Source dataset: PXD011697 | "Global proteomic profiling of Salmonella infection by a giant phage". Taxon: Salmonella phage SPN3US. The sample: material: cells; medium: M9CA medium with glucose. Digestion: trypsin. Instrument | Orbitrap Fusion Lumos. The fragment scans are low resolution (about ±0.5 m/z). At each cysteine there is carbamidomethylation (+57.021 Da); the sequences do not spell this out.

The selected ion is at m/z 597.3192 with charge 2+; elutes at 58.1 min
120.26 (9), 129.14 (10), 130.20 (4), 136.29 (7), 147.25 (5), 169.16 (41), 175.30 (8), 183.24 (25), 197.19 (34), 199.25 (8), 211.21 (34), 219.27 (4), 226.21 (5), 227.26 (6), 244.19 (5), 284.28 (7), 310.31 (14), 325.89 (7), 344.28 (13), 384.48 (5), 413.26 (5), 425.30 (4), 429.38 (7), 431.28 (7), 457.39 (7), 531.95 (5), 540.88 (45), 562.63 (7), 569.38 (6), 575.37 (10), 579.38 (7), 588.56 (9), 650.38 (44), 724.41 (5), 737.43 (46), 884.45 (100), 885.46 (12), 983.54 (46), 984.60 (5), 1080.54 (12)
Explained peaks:
ion	m/z
y1 +R	175.30
y3 +YS	425.30
y5 +PQ	650.38
y5^2	325.89
y6 +S	737.43
y7 +F	884.45
y8 +V	983.54
y9 +P	1080.54
y9^2	540.88
b2 +LP	211.21
b3 +V	310.31
b4 +F	457.39
y2-H2O	244.19
y9-H2O^2	531.95
a2	183.24
a4	429.38
precursor-H2O^2	588.56
imm F	120.26
imm Y	136.29
y7 isotope	885.46
y8 isotope	984.60
Call: LPVFSPQYSR (prob. 0.99)
PTMs: none
Formula: C56H84N14O15
Theoretical neutral mass: 1192.6241 Da
Error: -0.2 ppm
Intensity explained: 71%
Cleavages seen: 7 of 9
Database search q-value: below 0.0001